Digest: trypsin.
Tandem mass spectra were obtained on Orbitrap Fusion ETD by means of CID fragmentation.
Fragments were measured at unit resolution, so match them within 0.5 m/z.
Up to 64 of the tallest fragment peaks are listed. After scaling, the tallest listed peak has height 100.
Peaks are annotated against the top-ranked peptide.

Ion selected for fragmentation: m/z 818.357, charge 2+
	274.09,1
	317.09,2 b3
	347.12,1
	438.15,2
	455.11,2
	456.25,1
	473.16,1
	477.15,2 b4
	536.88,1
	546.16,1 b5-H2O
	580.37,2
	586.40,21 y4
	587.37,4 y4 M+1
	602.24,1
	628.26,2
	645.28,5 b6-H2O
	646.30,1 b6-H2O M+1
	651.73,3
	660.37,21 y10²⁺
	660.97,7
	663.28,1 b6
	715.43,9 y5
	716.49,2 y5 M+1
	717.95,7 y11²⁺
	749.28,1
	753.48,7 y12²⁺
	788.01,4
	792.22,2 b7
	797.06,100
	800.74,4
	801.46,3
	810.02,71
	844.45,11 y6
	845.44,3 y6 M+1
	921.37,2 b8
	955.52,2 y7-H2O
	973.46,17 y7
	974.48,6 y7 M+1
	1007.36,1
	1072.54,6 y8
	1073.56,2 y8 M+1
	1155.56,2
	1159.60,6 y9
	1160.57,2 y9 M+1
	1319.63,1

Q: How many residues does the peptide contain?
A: The peptide has 13 residues.

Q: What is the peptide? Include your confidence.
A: [Carbamyl]-SADC[Carbamidomethyl]SVEEEPWKR
Confidence: 90%
Close rivals: none in contention